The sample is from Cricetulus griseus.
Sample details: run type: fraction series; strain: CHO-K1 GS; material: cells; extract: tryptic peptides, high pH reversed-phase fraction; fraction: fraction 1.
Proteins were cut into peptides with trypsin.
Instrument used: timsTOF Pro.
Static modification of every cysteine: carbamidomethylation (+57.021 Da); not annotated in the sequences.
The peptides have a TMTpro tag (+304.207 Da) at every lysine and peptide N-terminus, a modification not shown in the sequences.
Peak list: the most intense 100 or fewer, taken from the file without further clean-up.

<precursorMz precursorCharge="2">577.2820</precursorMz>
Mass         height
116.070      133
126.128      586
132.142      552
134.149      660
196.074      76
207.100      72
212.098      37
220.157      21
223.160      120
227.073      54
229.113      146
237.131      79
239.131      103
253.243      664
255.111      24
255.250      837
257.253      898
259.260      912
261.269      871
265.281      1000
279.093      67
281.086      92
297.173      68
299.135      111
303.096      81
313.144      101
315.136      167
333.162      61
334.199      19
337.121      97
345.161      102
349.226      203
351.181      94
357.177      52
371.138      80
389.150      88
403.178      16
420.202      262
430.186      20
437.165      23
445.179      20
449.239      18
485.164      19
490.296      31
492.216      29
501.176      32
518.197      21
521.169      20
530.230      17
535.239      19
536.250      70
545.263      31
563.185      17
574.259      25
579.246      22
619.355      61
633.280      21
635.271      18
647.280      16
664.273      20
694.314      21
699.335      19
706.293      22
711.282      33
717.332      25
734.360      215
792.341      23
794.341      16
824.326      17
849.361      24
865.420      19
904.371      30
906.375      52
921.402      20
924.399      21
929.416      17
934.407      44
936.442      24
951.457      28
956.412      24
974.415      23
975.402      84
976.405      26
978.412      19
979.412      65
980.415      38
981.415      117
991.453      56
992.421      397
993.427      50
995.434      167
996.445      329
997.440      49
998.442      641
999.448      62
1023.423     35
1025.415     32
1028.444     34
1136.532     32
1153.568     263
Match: GQEDMNR, 90%
PTMs: only the fixed ones
Error: -2.0 ppm
Explained intensity: 20%
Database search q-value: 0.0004
Stretches of unproven order: N6-R7
Peak labels:
tag reporter	126.128
tag reporter	132.142
tag reporter	134.149
y3-NH3	403.178
y3	420.202
b2	490.296
y4-NH3	518.197
y4	535.239
y5	664.273
b4-NH3	717.332
b4	734.360
y6	792.341
b5	865.420
p	1153.568